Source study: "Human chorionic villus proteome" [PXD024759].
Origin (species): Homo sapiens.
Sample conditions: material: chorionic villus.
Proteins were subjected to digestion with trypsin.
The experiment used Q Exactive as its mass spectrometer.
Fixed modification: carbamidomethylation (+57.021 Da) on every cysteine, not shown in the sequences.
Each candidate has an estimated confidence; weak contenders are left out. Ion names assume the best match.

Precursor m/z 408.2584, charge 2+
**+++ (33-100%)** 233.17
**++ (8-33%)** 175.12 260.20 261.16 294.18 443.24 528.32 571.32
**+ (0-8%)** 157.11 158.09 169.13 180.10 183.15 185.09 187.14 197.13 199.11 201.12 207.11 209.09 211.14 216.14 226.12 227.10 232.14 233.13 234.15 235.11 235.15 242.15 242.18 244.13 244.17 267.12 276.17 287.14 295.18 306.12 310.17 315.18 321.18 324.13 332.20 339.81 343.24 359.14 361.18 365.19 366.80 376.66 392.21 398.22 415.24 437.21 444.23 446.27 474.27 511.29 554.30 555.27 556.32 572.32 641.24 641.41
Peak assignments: y2+ 260.20 | b3+ 315.18 | b4+ 443.24 | b5+ 556.32 | y2-H2O+ 242.18 | y6-H2O+ 641.41 | a4+ 415.24 | a5+ 528.32
ID: RTGQILK
How sure: likely
Runners-up: -
Neutral mass: 814.502 Da